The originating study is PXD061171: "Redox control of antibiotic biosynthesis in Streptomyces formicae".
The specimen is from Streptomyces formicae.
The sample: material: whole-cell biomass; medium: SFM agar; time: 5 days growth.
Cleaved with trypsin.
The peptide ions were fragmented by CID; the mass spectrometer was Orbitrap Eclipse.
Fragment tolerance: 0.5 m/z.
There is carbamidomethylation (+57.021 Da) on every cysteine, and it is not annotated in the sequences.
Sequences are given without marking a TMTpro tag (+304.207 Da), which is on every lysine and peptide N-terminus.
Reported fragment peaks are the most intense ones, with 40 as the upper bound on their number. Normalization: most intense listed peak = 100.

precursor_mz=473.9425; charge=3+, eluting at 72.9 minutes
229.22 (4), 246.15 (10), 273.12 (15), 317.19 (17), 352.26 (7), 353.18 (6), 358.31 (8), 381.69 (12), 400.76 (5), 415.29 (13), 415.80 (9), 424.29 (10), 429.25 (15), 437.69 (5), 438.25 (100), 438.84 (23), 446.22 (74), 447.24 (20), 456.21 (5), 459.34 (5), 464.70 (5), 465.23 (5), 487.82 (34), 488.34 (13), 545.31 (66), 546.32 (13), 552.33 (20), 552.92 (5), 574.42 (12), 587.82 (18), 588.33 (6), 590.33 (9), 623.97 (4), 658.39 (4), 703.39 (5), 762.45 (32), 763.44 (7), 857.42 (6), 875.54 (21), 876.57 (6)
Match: TAIDGLVEAAR (firm, 99%)
Molecular formula: C55[13C]7H107N15[15N]2O20
Error: +0.2 ppm
Intensity explained: 80%
Protein: Oxidoreductase (KY5_0336, A0A291Q1J1)
Species: Streptomyces formicae
Annotated peaks: 246.15 is y2; 317.19 is y3; 446.22 is y4; 545.31 is y5; 273.12 is y5^2+; 658.39 is y6; 358.31 is y7^2+; 415.80 is y8^2+; 590.33 is b3; 762.45 is b5; 381.69 is b5^2+; 875.54 is b6; 438.25 is b6^2+; 487.82 is b7^2+; 552.33 is b8^2+; 587.82 is b9^2+; 229.22 is y2-NH3; 459.34 is b2-H2O; 857.42 is b6-H2O; 429.25 is y4-NH3 or b6-H2O^2+; 447.24 is y4 iso1; 546.32 is y5 iso1; 763.44 is b5 iso1; 876.57 is b6 iso1